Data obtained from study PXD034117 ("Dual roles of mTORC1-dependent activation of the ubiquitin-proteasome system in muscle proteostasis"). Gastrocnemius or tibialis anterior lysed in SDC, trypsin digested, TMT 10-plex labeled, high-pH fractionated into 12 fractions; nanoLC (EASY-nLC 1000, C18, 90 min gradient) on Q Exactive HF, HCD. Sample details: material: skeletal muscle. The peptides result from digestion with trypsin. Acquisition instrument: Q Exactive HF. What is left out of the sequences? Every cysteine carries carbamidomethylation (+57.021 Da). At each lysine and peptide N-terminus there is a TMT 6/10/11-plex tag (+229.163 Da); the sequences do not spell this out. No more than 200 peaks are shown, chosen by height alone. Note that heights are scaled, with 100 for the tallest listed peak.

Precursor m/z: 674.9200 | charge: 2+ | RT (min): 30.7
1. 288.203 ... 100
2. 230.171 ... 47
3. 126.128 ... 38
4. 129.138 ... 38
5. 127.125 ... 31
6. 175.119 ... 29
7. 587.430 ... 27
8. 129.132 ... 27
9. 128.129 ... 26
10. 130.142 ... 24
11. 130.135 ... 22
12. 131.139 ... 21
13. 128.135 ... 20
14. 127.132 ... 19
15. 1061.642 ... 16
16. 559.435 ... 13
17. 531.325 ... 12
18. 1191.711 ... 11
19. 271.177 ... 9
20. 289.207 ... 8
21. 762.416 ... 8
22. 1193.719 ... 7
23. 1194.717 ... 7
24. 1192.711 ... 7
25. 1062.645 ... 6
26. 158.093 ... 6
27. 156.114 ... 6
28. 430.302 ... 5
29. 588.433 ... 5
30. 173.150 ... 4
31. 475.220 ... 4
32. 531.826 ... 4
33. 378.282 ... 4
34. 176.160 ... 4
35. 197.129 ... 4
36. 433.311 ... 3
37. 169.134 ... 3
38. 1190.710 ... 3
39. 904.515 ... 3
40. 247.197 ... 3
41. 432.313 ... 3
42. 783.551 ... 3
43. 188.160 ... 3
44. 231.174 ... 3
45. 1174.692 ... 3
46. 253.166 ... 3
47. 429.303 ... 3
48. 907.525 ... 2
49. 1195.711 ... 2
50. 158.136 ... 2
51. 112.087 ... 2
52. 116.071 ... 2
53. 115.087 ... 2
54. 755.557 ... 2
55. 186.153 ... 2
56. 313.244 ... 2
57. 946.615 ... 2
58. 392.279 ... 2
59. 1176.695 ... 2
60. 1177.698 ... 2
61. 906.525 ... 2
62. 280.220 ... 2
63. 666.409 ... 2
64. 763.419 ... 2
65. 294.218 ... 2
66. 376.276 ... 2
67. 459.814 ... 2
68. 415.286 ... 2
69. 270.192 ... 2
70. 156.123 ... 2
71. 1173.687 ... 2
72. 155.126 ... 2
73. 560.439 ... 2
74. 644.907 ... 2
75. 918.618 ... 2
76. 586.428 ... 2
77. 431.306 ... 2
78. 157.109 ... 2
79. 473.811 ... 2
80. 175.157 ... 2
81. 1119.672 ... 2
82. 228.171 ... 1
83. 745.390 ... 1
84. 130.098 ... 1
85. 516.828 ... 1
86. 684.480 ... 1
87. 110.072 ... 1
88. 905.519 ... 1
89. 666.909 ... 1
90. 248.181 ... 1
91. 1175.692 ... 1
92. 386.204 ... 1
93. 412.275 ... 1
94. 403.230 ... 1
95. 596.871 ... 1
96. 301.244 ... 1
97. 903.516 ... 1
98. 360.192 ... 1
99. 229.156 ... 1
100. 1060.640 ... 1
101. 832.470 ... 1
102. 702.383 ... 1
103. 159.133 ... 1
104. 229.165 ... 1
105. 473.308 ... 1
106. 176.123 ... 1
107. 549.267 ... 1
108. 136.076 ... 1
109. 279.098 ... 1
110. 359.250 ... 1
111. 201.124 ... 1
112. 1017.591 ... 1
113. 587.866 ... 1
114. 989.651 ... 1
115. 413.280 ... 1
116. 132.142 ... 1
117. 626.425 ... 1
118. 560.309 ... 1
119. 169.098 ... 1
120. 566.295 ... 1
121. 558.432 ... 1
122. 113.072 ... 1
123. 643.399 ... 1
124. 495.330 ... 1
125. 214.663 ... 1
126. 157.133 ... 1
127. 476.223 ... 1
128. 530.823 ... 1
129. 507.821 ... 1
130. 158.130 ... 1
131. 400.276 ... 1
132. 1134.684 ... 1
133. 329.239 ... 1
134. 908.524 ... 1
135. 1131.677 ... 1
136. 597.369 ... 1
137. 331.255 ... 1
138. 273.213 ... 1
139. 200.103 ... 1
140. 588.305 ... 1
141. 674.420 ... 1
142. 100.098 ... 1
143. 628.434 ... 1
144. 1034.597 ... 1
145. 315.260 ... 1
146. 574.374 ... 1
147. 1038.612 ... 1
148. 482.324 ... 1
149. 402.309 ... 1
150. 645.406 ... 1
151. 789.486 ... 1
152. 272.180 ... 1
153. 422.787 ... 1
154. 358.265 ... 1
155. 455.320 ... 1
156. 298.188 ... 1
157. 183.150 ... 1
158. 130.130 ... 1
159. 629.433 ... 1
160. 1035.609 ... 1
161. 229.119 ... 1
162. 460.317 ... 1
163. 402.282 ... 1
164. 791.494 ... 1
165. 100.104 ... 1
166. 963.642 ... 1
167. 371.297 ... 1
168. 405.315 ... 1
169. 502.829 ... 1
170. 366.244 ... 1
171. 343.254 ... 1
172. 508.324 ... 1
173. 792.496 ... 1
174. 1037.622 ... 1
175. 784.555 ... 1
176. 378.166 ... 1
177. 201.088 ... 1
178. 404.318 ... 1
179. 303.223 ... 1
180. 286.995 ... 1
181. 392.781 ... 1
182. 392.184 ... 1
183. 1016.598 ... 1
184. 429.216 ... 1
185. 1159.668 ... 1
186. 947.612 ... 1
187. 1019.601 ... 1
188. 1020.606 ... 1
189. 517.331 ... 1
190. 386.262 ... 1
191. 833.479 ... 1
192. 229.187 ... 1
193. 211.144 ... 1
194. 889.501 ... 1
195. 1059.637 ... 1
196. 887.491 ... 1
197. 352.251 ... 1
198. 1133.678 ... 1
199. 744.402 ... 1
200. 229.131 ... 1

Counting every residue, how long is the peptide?
The peptide is 7 residues long.

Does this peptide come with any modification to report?
No, none to report.

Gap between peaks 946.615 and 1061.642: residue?
Gap: 115.027 | Match: aspartate (D) | Residue mass: 115.027

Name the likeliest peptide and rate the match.
KPVYDLR, probability 0.90

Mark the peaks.
y1	175.119
y2	288.203
y3	403.230
y4	566.295
y6	762.416
b1	587.430
b2	684.480
b3	783.551
b4	946.615
b4^2	473.811
b5	1061.642
b5^2	531.325
b6^2	587.866
y1-H2O	157.109
y1-NH3	158.093
y2-H2O	270.192
y2-NH3	271.177
y3-NH3	386.204
y4-NH3	549.267
y6-H2O	744.402
y6-NH3	745.390
a1	559.435
a3	755.557
a4	918.618
p-NH3^2	666.409
internal PV-CO	169.134
internal PV	197.129
internal DL-CO	201.124
internal DL	229.119
internal YD	279.098
internal PVY	360.192
internal VYD	378.166
internal YDL	392.184
internal PVYD	475.220
internal PVYDL	588.305
imm R-NH3	112.087
imm Y	136.076
whole tag	230.171
reporter	126.128
reporter	127.125
reporter	127.132
reporter	128.129
reporter	128.135
reporter	129.132
reporter	129.138
reporter	130.130
reporter	130.135
reporter	130.142
reporter	131.139
reporter M+1	132.142
y1 M+1	176.123
whole tag M+1	231.174
y2-NH3 M+1	272.180
y2 M+1	289.207
internal PVYD M+1	476.223
b5^2 M+1	531.826
a1 M+1	560.439
b1 M+1	588.433
p-NH3^2 M+1	666.909
y6 M+1	763.419
b3 M+1	784.555
b4 M+1	947.612
b5 M+1	1062.645